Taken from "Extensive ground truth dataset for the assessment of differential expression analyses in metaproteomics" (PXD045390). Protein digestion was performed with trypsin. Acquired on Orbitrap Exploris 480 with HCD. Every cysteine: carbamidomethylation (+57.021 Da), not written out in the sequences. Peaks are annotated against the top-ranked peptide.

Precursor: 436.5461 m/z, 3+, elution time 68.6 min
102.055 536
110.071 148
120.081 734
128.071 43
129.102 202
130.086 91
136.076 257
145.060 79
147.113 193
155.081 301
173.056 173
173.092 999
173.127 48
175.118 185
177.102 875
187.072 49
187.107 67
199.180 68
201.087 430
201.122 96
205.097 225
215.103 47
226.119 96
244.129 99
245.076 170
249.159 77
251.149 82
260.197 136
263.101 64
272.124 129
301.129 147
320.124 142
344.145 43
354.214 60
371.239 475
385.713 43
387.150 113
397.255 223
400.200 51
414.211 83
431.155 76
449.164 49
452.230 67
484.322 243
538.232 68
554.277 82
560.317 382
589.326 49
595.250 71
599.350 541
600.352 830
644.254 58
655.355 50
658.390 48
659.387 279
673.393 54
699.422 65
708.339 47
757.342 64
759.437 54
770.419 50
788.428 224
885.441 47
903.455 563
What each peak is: 173.092 is a2; 177.102 is internal GF-CO; 120.081 is immonium F; 903.455 is y7; 102.055 is immonium E; 201.087 is b2; 560.317 is y4; 659.387 is y5; 136.076 is immonium Y; 205.097 is internal GF; 788.428 is y6; 397.255 is y3; 129.102 is y1-H2O; 147.113 is y1; 245.076 is internal DE; 110.071 is immonium H; 301.129 is internal YH; 320.124 is internal GFD; 260.197 is y2; 130.086 is y1-NH3; 414.211 is internal YHL; 554.277 is y9(2+); 251.149 is internal HL; 452.230 is y7(2+); 263.101 is internal FD; 400.200 is internal VYH; 770.419 is y6-H2O; 449.164 is internal EGFD; 187.072 is internal EG; 885.441 is y7-H2O; 344.145 is internal DEV; 385.713 is y6-H2O(2+)
Sequence: AEGFDEVYHLK [99%]
Modifications: none
Chemical formula: C60H86N14O19
Calculated monoisotopic mass: 1306.6194 Da
Precursor error: -2.2 ppm
Share of listed intensity explained: 63%
Precursor neutral mass: 1306.616 Da
Probable co-eluting peptide: DGVDIPVR, charge 2, m/z 435.74; its peaks: 173.056 is b2; 175.118 is y1; 272.124 is b3; 371.239 is y3; 387.150 is b4; 484.322 is y4; 599.350 is y5